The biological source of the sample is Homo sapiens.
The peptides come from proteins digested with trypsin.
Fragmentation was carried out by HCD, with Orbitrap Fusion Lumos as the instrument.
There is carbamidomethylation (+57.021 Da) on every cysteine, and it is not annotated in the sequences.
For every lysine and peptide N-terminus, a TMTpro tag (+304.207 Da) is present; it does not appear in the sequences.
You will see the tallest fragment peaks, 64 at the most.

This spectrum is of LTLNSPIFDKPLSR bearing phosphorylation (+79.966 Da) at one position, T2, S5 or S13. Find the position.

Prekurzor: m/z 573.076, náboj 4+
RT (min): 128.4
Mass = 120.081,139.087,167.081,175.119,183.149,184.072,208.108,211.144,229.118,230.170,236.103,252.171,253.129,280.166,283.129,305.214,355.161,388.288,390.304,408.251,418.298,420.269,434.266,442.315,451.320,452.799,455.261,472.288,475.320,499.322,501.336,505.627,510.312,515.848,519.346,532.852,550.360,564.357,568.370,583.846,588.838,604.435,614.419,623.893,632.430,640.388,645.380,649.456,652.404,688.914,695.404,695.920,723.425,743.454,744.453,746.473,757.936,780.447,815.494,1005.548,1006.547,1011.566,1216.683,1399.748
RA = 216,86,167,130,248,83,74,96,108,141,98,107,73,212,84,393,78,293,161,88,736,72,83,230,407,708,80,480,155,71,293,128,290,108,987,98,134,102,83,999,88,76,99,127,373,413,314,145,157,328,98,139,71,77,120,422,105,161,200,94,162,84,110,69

The modification sits at S5, so the peptide is LTLNS(+79.97)PIFDKPLSR. The ion evidence from b2 at 519.346, b3 at 632.430 and b4 at 746.473 matches a modified S5 and not a modification on T2. Fits S5, not S13: y5 2+ at 452.799, y4 at 472.288 and y7 2+ at 583.846.

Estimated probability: 99%
Peak labels:
120.081 immonium F
175.119 y1
183.149 PI-CO internal
211.144 PI internal
305.214 tag ion
390.304 a1
418.298 b1
452.799 y5 2+
455.261 y4-NH3
472.288 y4
501.336 b2-H2O
510.312 y6 2+
519.346 b2
583.846 y7 2+
604.435 a3
614.419 b3-H2O
632.430 b3
640.388 y8 2+
688.914 y9 2+
695.404 FDK internal
723.425 y10-H3PO4 2+
746.473 b4
780.447 y11-H3PO4 2+
815.494 b5-H3PO4